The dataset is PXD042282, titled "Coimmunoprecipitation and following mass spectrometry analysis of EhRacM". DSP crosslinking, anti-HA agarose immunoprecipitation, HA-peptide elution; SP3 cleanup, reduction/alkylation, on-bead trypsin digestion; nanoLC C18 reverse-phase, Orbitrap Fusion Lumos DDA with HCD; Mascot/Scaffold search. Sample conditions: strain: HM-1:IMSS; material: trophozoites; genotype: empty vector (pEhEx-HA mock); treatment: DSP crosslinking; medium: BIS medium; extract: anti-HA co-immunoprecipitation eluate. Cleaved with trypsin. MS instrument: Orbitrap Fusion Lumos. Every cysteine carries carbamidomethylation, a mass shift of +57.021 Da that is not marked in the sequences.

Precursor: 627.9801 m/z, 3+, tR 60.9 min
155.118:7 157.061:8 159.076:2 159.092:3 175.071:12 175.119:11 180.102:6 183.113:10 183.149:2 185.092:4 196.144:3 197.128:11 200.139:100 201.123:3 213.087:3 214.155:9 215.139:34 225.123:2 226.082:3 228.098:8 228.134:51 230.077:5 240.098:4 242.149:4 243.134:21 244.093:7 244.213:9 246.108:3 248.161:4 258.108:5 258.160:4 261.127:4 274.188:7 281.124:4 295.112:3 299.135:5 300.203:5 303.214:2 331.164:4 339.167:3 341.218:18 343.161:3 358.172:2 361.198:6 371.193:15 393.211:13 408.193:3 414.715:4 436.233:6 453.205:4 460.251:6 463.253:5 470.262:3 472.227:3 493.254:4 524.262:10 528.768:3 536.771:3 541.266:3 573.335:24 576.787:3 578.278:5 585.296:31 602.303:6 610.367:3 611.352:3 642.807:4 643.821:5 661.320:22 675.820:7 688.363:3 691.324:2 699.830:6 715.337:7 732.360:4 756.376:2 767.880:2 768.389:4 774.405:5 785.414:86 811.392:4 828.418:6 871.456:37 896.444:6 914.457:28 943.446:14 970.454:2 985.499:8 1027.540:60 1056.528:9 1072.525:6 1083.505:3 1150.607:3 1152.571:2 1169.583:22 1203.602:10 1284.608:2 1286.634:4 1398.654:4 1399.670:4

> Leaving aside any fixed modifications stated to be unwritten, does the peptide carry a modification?
No, nothing to report.

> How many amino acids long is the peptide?
It has 15 residues.

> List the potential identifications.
{"LEQINDPSNPIHYWR": 0.99}

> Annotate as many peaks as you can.
Imm-W = 159.092 | y1 = 175.119 | a2 = 215.139 | b2-H2O = 225.123 | b2 = 243.134 | int PSN-H2O = 281.124 | int PSN = 299.135 | y4++ = 331.164 | int IND = 343.161 | y2 = 361.198 | b3 = 371.193 | y6++ = 436.233 | y7++ = 493.254 | y3 = 524.262 | y8++ = 536.771 | y9-NH3++ = 576.787 | y9++ = 585.296 | y10++ = 642.807 | y4 = 661.320 | y11++ = 699.830 | y12++ = 756.376 | y5 = 774.405 | y13-H2O++ = 811.392 | y6 = 871.456 | y7 = 985.499 | y8 = 1072.525 | y9 = 1169.583 | b11-H2O = 1203.602 | y10 = 1284.608 | y11 = 1398.654 | y11 M+1 = 1399.670
Probable co-eluting peptide: NILEPDIGEVR/2 at m/z 627.84, with b2 = 228.134 | y2 = 274.188 | b3 = 341.218 | y4 = 460.251 | b4 = 470.262 | y5 = 573.335 | y6 = 688.363 | y7 = 785.414 | y8 = 914.457 | y9 = 1027.540